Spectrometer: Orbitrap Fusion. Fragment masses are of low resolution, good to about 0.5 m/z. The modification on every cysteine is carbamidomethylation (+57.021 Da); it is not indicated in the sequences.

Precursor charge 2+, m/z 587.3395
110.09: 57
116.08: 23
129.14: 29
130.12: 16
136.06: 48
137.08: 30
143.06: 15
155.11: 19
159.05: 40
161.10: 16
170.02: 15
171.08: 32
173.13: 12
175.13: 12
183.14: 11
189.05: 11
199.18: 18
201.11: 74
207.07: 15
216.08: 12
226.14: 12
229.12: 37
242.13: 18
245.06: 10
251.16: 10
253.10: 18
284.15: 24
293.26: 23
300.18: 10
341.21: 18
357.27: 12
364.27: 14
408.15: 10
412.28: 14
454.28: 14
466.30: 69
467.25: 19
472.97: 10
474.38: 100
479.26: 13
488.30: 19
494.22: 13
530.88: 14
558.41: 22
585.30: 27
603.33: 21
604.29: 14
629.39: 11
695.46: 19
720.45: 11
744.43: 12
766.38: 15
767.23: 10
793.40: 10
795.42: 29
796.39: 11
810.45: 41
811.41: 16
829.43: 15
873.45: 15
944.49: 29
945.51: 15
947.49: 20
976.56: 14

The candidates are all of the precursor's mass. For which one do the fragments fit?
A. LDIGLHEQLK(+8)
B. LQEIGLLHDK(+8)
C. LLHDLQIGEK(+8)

Select C (LLHDLQIGEK(+8)).

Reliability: 0.99
What each peak is:
m/z 474.38: y(8)²⁺
m/z 110.09: imm(H)
m/z 810.45: y(7)
m/z 284.15: y(2)
m/z 947.49: y(8)
m/z 695.46: y(6)
m/z 155.11: y(1)
m/z 199.18: a(2)
m/z 341.21: y(3)
m/z 811.41: y(7)+i
m/z 873.45: b(8)-NH3
m/z 364.27: b(3)
m/z 530.88: y(9)²⁺
m/z 454.28: y(4)
m/z 479.26: b(4)
m/z 720.45: b(6)
m/z 793.40: y(7)-NH3